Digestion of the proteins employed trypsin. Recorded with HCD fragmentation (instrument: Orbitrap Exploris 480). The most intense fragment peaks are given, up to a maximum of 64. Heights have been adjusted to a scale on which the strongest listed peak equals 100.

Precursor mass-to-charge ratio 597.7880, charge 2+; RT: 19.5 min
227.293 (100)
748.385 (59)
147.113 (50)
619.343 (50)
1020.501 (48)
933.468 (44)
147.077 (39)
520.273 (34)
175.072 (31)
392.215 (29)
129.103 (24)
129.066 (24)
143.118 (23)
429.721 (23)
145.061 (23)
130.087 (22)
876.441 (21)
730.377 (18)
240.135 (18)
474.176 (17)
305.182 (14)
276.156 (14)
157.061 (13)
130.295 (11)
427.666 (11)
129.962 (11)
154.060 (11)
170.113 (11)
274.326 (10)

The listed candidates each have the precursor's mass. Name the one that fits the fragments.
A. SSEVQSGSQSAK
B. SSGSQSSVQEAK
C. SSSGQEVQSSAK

SSSGQEVQSSAK (C).

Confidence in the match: 90%
Assignments:
| m/z | ion |
|---|---|
| 147.113 | y1 |
| 305.182 | y3 |
| 392.215 | y4 |
| 520.273 | y5 |
| 619.343 | y6 |
| 748.385 | y7 |
| 876.441 | y8 |
| 933.468 | y9 |
| 1020.501 | y10 |
| 175.072 | b2 |
| 129.103 | y1-H2O |
| 130.087 | y1-NH3 |
| 730.377 | y7-H2O |
| 429.721 | y8-H2O(2+) |
| 157.061 | b2-H2O |
| 147.077 | a2 |
| 145.061 | SG internal |